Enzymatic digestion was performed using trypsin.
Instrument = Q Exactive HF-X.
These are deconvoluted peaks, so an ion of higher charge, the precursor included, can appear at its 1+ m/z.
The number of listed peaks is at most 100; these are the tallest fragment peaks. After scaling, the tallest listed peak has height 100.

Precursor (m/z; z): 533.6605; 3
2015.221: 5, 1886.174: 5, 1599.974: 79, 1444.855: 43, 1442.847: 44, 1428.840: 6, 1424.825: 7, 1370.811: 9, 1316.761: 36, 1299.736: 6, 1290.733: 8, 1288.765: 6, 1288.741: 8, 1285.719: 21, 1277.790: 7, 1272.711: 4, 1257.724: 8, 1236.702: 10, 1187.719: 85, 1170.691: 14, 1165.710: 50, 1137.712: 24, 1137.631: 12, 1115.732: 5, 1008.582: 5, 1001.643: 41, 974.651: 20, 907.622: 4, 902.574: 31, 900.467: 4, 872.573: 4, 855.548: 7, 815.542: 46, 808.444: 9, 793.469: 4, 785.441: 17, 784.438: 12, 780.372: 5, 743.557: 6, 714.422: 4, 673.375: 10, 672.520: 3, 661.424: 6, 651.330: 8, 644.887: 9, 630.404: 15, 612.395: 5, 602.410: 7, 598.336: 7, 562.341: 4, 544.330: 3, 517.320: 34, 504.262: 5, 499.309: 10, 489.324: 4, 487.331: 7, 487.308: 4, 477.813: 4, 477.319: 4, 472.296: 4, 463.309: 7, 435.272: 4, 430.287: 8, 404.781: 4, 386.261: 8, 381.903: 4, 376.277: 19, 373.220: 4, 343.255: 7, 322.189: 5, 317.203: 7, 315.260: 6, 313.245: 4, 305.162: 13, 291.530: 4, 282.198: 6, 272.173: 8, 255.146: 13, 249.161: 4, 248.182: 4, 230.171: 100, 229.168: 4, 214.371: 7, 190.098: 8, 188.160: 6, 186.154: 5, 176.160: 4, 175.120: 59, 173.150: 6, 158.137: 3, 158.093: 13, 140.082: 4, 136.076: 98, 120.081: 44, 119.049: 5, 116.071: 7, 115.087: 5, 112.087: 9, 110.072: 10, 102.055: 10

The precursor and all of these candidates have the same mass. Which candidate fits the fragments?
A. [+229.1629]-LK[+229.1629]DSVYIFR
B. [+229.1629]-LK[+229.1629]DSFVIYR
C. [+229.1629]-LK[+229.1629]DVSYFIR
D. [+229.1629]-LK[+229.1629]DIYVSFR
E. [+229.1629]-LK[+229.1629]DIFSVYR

Choose A, [+229.1629]-LK[+229.1629]DSVYIFR. Count the b and y ions that match: 10 for A, 5 for B, 7 for C, 6 for D and 4 for E.

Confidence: 99%
Fragment annotation: 230.171: intact tag, 136.076: imm. Y, 175.120: y1, 815.542: b3, 120.081: imm. F, 1001.643: b5, 902.574: b4, 305.162: y2-NH3, 158.093: y1-NH3, 784.438: y6, 112.087: imm. R-NH3, 598.336: y4, 1277.790: b7, 343.255: b1, 315.260: a1, 322.189: y2, 435.272: y3, 672.520: a2